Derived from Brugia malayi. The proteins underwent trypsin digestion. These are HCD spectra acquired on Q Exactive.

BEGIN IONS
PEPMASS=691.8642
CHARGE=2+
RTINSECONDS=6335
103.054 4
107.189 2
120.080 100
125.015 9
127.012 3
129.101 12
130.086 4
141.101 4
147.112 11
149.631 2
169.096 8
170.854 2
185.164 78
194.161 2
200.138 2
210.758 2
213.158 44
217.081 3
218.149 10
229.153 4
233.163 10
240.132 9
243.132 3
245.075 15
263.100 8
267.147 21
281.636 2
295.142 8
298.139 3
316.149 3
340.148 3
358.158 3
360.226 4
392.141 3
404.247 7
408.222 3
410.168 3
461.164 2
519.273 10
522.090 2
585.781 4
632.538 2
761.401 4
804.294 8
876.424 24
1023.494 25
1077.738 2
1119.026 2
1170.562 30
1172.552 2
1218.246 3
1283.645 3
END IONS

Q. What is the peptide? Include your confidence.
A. VLFFDELDSVAK, 99%

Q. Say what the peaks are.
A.
  147.11 y1 +K
  218.15 y2 +A
  404.25 y4 +SV
  519.27 y5 +D
  761.40 y7 +EL
  876.42 y8 +D
  1023.49 y9 +F
  1170.56 y10 +F
  585.78 y10^2
  1283.65 y11 +L
  213.16 b2 +VL
  360.23 b3 +F
  129.10 y1-18
  130.09 y1-17
  200.14 y2-18
  185.16 a2
  217.08 int DE-28
  243.13 int EL
  245.08 int DE
  263.10 int FD
  267.15 int FF-28
  295.14 int FF
  298.14 int LDS-18
  316.15 int LDS
  340.15 int DEL-18
  358.16 int DEL
  392.14 int FDE
  410.17 int FFD
  120.08 imm. F

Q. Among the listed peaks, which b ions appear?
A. b2 and b3.